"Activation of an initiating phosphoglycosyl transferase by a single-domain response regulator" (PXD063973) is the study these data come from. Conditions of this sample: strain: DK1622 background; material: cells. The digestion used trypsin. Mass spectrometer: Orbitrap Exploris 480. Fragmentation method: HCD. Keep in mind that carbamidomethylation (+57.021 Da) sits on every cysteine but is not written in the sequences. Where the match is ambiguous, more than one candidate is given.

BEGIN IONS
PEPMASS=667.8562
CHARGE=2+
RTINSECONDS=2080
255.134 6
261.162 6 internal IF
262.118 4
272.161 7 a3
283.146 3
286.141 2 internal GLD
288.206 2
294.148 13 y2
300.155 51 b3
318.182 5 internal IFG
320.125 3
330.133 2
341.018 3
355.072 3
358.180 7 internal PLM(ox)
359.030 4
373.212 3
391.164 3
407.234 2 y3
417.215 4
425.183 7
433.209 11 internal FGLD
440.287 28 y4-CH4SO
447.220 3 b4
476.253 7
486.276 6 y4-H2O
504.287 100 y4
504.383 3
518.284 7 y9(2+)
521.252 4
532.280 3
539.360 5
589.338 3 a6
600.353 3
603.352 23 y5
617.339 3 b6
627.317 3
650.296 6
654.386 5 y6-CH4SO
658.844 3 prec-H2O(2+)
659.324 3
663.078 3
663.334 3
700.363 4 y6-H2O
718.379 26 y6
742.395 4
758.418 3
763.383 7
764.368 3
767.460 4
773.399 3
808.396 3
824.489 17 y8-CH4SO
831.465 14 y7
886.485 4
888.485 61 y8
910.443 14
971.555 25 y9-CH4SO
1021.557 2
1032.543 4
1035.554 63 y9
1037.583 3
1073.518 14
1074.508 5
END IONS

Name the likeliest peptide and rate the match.
DAIFGLDVPLM(ox)K (99%)